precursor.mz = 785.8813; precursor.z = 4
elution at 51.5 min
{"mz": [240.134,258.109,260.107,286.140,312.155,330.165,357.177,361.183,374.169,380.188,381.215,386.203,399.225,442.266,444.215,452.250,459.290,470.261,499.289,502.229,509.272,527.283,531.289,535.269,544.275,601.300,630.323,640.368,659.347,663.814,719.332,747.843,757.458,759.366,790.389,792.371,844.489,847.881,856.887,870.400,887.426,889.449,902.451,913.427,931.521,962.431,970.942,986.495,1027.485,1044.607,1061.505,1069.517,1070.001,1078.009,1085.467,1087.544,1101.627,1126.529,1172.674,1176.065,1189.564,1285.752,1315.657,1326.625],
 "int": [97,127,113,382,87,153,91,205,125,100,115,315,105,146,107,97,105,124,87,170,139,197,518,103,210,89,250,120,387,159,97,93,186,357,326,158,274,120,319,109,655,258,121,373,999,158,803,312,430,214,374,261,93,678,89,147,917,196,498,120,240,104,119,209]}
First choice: KQEPFEQVTLDIEEQHQGDVMQGLGER (high, 99%)
PTMs: none
Calculated mass: 3139.4880 Da
Error: +2.6 ppm
Intensity explained: 66%
Backbone bonds with an ion: 18 of 26
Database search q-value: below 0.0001
Source protein: Large ribosomal subunit assembly factor BipA (typA, A0A6L9JPV0)
Protein positions: 402-428
Taxon: Photorhabdus laumondii
Residues the ladder does not order: K1-E3, P4-F5, E14-Q15, G18-D19, G23-L24, G25-R27
Fragment annotation: {"y3+": 361.183, "y5+": 531.289, "y6+": 659.347, "y7+": 790.389, "y8+": 889.449, "y10+": 1061.505, "y11+": 1189.564, "y12+": 1326.625, "y12++": 663.814, "y14++": 792.371, "y15++": 856.887, "y16++": 913.427, "y17++": 970.942, "y18++": 1027.485, "y19++": 1078.009, "b3+": 386.203, "b5+": 630.323, "b6+": 759.366, "b6++": 380.188, "b7+": 887.426, "b7++": 444.215, "b8+": 986.495, "b9+": 1087.544, "b9++": 544.275, "b11+": 1315.657, "b19++": 1126.529, "b20++": 1176.065, "y13-NH3++": 719.332, "y15-H2O++": 847.881, "y17-NH3++": 962.431, "b2-NH3+": 240.134, "b7-NH3+": 870.400, "b9-H2O++": 535.269, "internal-QE": 258.109, "internal-MQ": 260.107, "internal-TLD-H2O": 312.155, "internal-TLD": 330.165, "internal-EQV": 357.177, "internal-EPF": 374.169, "internal-QVTL": 442.266, "internal-QEPF": 502.229, "internal-PFEQV": 601.300}

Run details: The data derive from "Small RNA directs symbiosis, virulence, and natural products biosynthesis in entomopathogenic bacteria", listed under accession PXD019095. Sample origin: Photorhabdus laumondii. The digesting enzyme was trypsin. Recorded on Q Exactive.